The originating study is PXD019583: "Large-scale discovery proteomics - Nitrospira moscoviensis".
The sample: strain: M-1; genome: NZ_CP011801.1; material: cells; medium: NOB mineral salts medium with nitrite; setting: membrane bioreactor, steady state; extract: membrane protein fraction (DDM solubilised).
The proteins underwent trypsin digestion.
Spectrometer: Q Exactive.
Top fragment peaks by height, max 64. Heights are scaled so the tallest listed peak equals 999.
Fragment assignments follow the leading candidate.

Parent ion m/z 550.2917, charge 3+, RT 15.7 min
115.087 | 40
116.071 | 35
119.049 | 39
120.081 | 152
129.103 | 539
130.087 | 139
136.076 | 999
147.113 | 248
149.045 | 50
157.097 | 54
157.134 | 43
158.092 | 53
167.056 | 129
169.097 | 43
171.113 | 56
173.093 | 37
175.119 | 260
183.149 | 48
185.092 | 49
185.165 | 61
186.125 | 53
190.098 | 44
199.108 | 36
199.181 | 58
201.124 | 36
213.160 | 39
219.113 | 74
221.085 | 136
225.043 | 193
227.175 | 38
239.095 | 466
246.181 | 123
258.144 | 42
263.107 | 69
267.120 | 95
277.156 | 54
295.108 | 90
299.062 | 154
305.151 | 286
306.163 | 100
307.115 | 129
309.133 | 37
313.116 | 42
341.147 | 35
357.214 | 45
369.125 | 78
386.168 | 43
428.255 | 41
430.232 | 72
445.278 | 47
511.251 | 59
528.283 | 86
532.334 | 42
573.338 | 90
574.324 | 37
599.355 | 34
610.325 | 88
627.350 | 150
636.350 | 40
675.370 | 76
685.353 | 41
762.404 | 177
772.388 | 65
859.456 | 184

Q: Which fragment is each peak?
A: 147.113 = y1, 445.278 = y4, 574.324 = y5, 675.370 = y6, 762.404 = y7, 859.456 = y8, 430.232 = y8²⁺, 357.214 = b3, 528.283 = b5, 627.350 = b6, 129.103 = y1-H2O, 130.087 = y1-NH3, 428.255 = y4-NH3, 511.251 = b5-NH3, 610.325 = b6-NH3, 599.355 = a6, 386.168 = int. DNGV, 136.076 = immonium Y

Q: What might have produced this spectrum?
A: {"KLDNGVYPSTEQGLK": "very strong, 99%"}

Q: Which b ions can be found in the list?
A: b3, b5 and b6.

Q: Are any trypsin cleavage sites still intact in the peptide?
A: The sequence shows 1: after K1.